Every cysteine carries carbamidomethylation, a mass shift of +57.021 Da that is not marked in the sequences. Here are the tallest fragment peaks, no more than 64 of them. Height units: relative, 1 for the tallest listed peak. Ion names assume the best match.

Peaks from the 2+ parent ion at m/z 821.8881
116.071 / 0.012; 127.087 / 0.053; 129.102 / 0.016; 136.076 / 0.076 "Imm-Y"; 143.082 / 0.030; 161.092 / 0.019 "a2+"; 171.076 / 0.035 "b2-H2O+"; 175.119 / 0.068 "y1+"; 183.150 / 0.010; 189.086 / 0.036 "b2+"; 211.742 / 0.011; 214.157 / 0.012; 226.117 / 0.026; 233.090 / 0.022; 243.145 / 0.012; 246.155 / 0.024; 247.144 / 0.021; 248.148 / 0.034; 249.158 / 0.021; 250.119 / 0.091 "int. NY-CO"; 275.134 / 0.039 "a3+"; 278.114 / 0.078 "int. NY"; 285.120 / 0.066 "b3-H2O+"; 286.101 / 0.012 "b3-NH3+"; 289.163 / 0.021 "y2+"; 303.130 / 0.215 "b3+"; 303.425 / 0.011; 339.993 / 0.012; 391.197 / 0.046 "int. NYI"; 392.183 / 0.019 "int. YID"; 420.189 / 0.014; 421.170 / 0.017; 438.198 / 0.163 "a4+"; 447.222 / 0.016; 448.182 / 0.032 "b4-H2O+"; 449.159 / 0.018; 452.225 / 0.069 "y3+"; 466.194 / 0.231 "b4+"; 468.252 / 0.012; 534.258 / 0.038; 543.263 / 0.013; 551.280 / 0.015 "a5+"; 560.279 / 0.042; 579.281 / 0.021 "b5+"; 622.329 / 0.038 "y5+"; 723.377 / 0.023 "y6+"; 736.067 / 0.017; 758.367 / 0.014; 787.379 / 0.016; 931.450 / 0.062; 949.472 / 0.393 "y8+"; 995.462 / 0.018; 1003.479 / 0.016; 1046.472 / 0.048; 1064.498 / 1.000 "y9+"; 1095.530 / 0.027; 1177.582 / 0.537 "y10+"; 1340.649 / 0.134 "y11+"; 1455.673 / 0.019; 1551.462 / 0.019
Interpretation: STNYIDEPTGLYNR
Est. probability: 99%
Precursor error: -1.1 ppm
Explained intensity: 82%
Bonds covered: 10 of 13
Organism: Pseudomonas aeruginosa
Observed mass: 1641.762 Da

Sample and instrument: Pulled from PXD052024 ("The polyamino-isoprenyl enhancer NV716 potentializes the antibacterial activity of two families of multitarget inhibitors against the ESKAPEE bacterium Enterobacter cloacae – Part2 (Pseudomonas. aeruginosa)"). The sample originates from Pseudomonas aeruginosa BWHPSA046. The sample: strain: PAO1; material: total cell lysate; extract: streptavidin enrichment of desthiobiotin-clicked proteins. The digestion used trypsin. The peptides were measured on Q Exactive Plus. Peaks come from MaxQuant's processed lists, in which most multiply charged fragments are given as 1+.